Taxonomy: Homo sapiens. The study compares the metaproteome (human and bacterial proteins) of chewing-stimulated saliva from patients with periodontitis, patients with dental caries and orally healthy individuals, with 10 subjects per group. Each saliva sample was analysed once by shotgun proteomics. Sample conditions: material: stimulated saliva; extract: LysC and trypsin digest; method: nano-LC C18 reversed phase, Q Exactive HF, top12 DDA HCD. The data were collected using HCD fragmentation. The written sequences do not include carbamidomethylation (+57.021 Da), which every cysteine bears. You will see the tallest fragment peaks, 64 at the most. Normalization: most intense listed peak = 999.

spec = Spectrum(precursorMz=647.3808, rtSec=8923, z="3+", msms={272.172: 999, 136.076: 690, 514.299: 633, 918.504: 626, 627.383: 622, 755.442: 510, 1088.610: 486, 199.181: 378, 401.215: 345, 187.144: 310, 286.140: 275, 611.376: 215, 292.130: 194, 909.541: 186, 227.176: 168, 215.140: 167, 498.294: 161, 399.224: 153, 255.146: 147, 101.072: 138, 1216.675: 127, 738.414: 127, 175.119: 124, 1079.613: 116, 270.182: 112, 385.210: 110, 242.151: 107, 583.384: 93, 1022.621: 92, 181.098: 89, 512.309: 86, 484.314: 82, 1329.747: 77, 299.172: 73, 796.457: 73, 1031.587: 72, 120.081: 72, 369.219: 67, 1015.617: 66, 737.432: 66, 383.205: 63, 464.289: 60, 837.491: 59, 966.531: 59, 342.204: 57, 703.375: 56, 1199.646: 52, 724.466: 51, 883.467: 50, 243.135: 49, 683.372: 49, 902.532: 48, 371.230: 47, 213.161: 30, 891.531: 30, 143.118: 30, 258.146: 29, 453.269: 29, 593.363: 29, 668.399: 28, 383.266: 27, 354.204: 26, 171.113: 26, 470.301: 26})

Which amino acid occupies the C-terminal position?
It is arginine (R).

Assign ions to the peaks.
175.119 = y1 +R | 272.172 = y2 +P | 401.215 = y3 +E | 514.299 = y4 +L | 627.383 = y5 +L | 755.442 = y6 +Q | 918.504 = y7 +Y | 1031.587 = y8 +L | 1088.610 = y9 +G | 1216.675 = y10 +Q | 1329.747 = y11 +L | 227.176 = b2 +LL | 342.204 = b3 +D | 399.224 = b4 +G | 512.309 = b5 +L | 611.376 = b6 +V | 724.466 = b7 +L | 909.541 = b9 +QG | 1022.621 = b10 +L | 255.146 = y2-NH3 | 383.205 = y3-H2O | 737.432 = y6-H2O | 738.414 = y6-NH3 | 369.219 = y6-H2O^2+ | 1199.646 = y10-NH3 | 593.363 = b6-H2O | 891.531 = b9-H2O | 199.181 = a2 | 371.230 = a4 | 484.314 = a5 | 583.384 = a6 | 143.118 = int. GL-CO | 171.113 = int. GL | 213.161 = int. LV | 215.140 = int. LE-CO | 242.151 = int. LQ | 243.135 = int. LE | 270.182 = int. GLV | 286.140 = int. LDG | 292.130 = int. YQ | 299.172 = int. LQG | 383.266 = int. GLVL | 385.210 = int. DGLV | 453.269 = int. LLEP | 101.072 = imm(Q) | 136.076 = imm(Y)

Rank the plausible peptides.
- LLDGLVLQGLYQLLEPR - very high

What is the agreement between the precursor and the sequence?
Theoretical m/z 647.3787; mass error +3.3 ppm.

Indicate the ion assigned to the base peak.
m/z 272.172 is due to y2, that is, the last 2 residues (PR), charge 1+.

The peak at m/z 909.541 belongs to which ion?
mz=909.541; ion=b9; description=the first 9 residues (LLDGLVLQG), charge 1+